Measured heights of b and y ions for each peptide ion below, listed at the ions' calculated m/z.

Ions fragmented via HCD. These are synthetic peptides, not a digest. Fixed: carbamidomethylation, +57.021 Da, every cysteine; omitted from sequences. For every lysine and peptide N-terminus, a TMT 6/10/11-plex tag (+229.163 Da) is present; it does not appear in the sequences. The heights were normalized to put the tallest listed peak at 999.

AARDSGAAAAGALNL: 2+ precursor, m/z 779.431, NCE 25
* 246.14(220) <y2>
* 301.21(30) <b1>
* 359.23(70) <y3>
* 372.24(10) <b2>
* 430.27(10) <y4>
* 465.25(30) <b8 2+>
* 487.29(30) <y5>
* 500.77(80) <b9 2+>
* 528.35(10) <b3>
* 536.29(120) <b10 2+>
* 558.32(40) <y6>
* 564.80(210) <b11 2+>
* 600.32(899) <b12 2+>
* 629.36(20) <y7>
* 643.37(150) <b4>
* 656.86(999) <b13 2+>
* 700.40(40) <y8>
* 713.88(999) <b14 2+>
* 730.40(10) <b5>
* 858.46(20) <b7>
* 915.49(20) <y11>
* 929.50(40) <b8>
* 1000.54(80) <b9>
* 1071.57(70) <b10>
* 1128.60(30) <b11>
* 1199.63(120) <b12>
* 1257.65(10) <y14>
* 1312.72(90) <b13>

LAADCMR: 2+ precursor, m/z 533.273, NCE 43
* 175.12(739) <y1>
* 306.16(140) <y2>
* 343.25(380) <b1>
* 414.29(340) <b2>
* 466.19(999) <y3>
* 485.33(260) <b3>
* 581.22(80) <y4>
* 600.36(989) <b4>
* 652.25(70) <y5>
* 723.29(280) <y6>
* 760.39(300) <b5>

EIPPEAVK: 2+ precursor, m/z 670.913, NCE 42
* 359.21(999) <b1>
* 376.28(250) <y1>
* 386.74(50) <y5 2+>
* 435.27(80) <y6 2+>
* 472.30(250) <b2>
* 475.34(100) <y2>
* 546.38(140) <y3>
* 569.35(30) <b3>
* 675.42(50) <y4>
* 772.48(140) <y5>
* 795.45(10) <b5>
* 866.48(10) <b6>
* 869.53(220) <y6>
* 982.61(10) <y7>

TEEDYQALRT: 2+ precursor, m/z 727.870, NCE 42
* 276.17(50) <y2>
* 331.22(90) <b1>
* 389.25(30) <y3>
* 460.26(130) <b2>
* 588.35(30) <y5>
* 589.30(110) <b3>
* 668.34(30) <b9 2+>
* 704.33(999) <b4>
* 751.41(370) <y6>
* 866.44(70) <y7>
* 867.39(250) <b5>
* 995.45(250) <b6>
* 1066.49(100) <b7>
* 1124.52(60) <y9>
* 1179.57(60) <b8>

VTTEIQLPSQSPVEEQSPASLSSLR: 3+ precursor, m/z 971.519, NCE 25
* 175.12(70) <y1>
* 288.20(18) <y2>
* 329.24(35) <b1>
* 375.24(53) <y3>
* 415.74(18) <y8 2+>
* 430.29(18) <b2>
* 462.27(105) <y4>
* 575.35(53) <y5>
* 660.38(158) <b4>
* 662.38(53) <y6>
* 733.42(18) <y7>
* 750.39(263) <y14 2+>
* 773.46(123) <b5>
* 793.90(88) <y15 2+>
* 830.47(333) <y8>
* 901.52(421) <b6>
* 917.51(280) <y9>
* 949.98(280) <y18 2+>
* 1006.52(88) <y19 2+>
* 1014.60(999) <b7>
* 1045.56(123) <y10>
* 1174.61(140) <y11>
* 1198.69(35) <b9>
* 1303.65(123) <y12>
* 1326.75(53) <b10>
* 1413.78(158) <b11>
* 1499.77(280) <y14>
* 1586.80(105) <y15>

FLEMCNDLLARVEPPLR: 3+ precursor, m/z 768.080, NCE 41
* 175.12(619) <y1>
* 288.20(20) <y2>
* 377.24(290) <b1>
* 385.26(50) <y3>
* 469.28(30) <y8 2+>
* 482.31(999) <y4>
* 490.32(170) <b2>
* 525.82(10) <y9 2+>
* 582.37(350) <y10 2+>
* 611.35(60) <y5>
* 619.37(450) <b3>
* 696.90(10) <y12 2+>
* 710.42(90) <y6>
* 750.41(190) <b4>
* 776.92(20) <y13 2+>
* 796.91(60) <b11 2+>
* 842.44(40) <y14 2+>
* 846.44(20) <b12 2+>
* 906.96(30) <y15 2+>
* 910.44(60) <b5>
* 910.97(120) <b13 2+>
* 959.49(10) <b14 2+>
* 963.50(10) <y16 2+>
* 1008.02(10) <b15 2+>
* 1024.48(20) <b6>
* 1064.56(10) <b16 2+>
* 1139.51(170) <b7>
* 1252.59(30) <b8>